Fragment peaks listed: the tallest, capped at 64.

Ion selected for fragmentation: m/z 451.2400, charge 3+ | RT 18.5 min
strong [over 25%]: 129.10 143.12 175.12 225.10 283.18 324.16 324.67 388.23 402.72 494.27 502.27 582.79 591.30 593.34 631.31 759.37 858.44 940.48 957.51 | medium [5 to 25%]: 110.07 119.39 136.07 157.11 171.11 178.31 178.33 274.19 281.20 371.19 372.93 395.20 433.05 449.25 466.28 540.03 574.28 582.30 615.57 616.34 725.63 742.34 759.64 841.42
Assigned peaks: a2 at 143.12 | int SH at 225.10 | y4 at 502.27 | y5 at 631.31 | int VSH at 324.16 | y10-NH3++ at 582.79 | b5 at 494.27 | y7 at 858.44 | y8 at 957.51 | b6 at 593.34 | y1 at 175.12 | y6 at 759.37 | y3 at 388.23 | y10++ at 591.30 | y8-NH3 at 940.48 | y6-NH3 at 742.34 | y2 at 274.19 | y7-NH3 at 841.42 | b2 at 171.11 | b4 at 395.20 | y10-H2O++ at 582.30 | imm. H at 110.07 | a5 at 466.28 | y1-H2O at 157.11 | y6-H2O++ at 371.19
Assignment: AVSHVVQENNVR (0.99)
Molecular formula: C56H94N20O19 | Theoretical neutral mass: 1350.7004 Da | Precursor mass error: -1.7 ppm | Matched intensity: 75% | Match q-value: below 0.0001 | Observed mass: 1350.698 Da | Termini: one end was not made by the enzyme | Order not shown by the fragments: A1-V2, S3-H4

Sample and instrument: The study's record names Yarrowia lipolytica and Rhodotorula toruloides. Experimental condition: strain: IFO0880; material: cells; method: label-free data-dependent acquisition, Orbitrap Fusion Lumos. The sample was digested using trypsin. Fragmentation type: HCD.